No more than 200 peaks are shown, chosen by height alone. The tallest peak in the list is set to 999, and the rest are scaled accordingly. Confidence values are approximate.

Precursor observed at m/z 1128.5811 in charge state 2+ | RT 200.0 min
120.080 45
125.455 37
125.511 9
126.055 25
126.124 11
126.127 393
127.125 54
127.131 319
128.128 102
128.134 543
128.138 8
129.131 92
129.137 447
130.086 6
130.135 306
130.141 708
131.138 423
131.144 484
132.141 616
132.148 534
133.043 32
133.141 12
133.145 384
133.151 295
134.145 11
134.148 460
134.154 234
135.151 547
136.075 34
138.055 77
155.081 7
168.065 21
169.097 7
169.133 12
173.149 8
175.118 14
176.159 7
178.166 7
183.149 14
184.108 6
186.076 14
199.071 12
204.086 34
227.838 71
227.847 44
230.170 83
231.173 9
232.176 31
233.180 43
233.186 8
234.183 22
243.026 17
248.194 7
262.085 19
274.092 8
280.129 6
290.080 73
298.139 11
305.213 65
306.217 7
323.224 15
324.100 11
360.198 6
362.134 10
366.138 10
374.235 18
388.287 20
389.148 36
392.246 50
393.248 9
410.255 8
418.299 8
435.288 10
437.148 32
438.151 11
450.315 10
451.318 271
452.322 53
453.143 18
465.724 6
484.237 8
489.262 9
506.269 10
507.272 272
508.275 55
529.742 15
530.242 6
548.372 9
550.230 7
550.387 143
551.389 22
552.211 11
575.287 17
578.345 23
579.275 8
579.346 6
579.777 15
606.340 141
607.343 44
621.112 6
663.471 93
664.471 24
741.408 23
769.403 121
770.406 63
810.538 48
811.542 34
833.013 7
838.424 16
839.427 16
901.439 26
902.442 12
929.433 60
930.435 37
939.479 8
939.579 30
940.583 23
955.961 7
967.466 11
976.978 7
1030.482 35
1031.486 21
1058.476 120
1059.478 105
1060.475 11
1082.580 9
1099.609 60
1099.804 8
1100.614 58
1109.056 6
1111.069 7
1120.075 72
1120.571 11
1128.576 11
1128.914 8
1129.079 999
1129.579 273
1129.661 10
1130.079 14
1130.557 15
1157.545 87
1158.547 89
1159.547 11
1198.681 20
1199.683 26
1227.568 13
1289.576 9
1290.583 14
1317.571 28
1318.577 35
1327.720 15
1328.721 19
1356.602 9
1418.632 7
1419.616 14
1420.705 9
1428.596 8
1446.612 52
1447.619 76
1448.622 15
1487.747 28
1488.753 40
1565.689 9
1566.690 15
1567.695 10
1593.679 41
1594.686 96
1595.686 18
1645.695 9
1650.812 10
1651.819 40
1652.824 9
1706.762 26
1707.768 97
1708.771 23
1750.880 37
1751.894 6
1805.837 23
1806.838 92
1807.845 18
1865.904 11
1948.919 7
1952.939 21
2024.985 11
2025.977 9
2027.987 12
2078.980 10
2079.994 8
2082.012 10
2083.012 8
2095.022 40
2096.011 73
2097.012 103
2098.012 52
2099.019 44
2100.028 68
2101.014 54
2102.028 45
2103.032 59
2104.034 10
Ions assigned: y1 +K[TMTpro] at 451.318, y2 +V at 550.387, y3 +L at 663.471, y4 +F at 810.538, y5 +E at 939.579, y6 +C[Carbamidomethyl] at 1099.609, y7 +V at 1198.681, y8 +E at 1327.720, y9 +C[Carbamidomethyl] at 1487.747, y10 +Y at 1650.812, b1 +[TMTpro]-S at 392.246, b2 +D at 507.272, b3 +V at 606.340, b4 +Y at 769.403, b5 +C[Carbamidomethyl] at 929.433, b6 +E at 1058.476, b7 +V at 1157.545, b8 +C[Carbamidomethyl] at 1317.571, b9 +E at 1446.612, b10 +F at 1593.679, b11 +L at 1706.762, b12 +V at 1805.837, y6-NH3 at 1082.580, b2-H2O at 489.262, b9-H2O at 1428.596, a3 at 578.345, a4 at 741.408, a5 at 901.439, a6 at 1030.482, a8 at 1289.576, a10 at 1565.689, parent(2+) at 1128.576, C[Carbamidomethyl]E-CO internal at 262.085, C[Carbamidomethyl]E internal at 290.080, YC[Carbamidomethyl] internal at 324.100, C[Carbamidomethyl]EV internal at 389.148, C[Carbamidomethyl]EF internal at 437.148, YC[Carbamidomethyl]E internal at 453.143, C[Carbamidomethyl]EFL internal at 550.230, VYC[Carbamidomethyl]E internal at 552.211, imm F at 120.080, imm C(cam) at 133.043, imm Y at 136.075, whole tag at 305.213, tag reporter at 126.124, tag reporter at 126.127, tag reporter at 127.125, tag reporter at 127.131, tag reporter at 128.128, tag reporter at 128.134, tag reporter at 128.138, tag reporter at 129.131, tag reporter at 129.137, tag reporter at 130.135, tag reporter at 130.141, tag reporter at 131.138, tag reporter at 131.144, tag reporter at 132.141, tag reporter at 132.148, tag reporter at 133.141, tag reporter at 133.145, tag reporter at 133.151, tag reporter at 134.145, tag reporter at 134.148, tag reporter at 134.154, tag reporter at 135.151, whole tag isotope at 306.217, b1 isotope at 393.248, C[Carbamidomethyl]EF internal isotope at 438.151, y1 isotope at 452.322, b2 isotope at 508.275, y2 isotope at 551.389, a3 isotope at 579.346, b3 isotope at 607.343, y3 isotope at 664.471, b4 isotope at 770.406, y4 isotope at 811.542, a5 isotope at 902.442, b5 isotope at 930.435, y5 isotope at 940.583, a6 isotope at 1031.486, b6 isotope at 1059.478, b6 2nd isotope at 1060.475, y6 isotope at 1100.614, b7 isotope at 1158.547, b7 2nd isotope at 1159.547, y7 isotope at 1199.683, a8 isotope at 1290.583, b8 isotope at 1318.577, y8 isotope at 1328.721, b9 isotope at 1447.619, b9 2nd isotope at 1448.622, y9 isotope at 1488.753, a10 isotope at 1566.690, a10 2nd isotope at 1567.695
ID: [TMTpro]-SDVYC[Carbamidomethyl]EVC[Carbamidomethyl]EFLVK[TMTpro]
Confidence in the match: firm, 99%
Competing matches: none found
Molecular formula: C88[13C]14H160N18[15N]4O30S2; Theoretical neutral mass: 2255.1463 Da; Share of listed intensity explained: 74%; Cleavages seen: 12 of 12; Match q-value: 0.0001; Source protein: Prosaposin (PSAP, P07602); Species: Homo sapiens

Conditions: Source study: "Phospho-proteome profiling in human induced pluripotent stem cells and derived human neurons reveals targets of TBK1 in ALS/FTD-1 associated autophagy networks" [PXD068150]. The sample material stems from Homo sapiens. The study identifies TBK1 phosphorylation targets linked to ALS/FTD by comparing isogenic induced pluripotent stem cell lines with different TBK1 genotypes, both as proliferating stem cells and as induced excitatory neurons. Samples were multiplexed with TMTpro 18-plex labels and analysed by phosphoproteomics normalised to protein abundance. Cleaved with trypsin. Fragment ions were generated by HCD.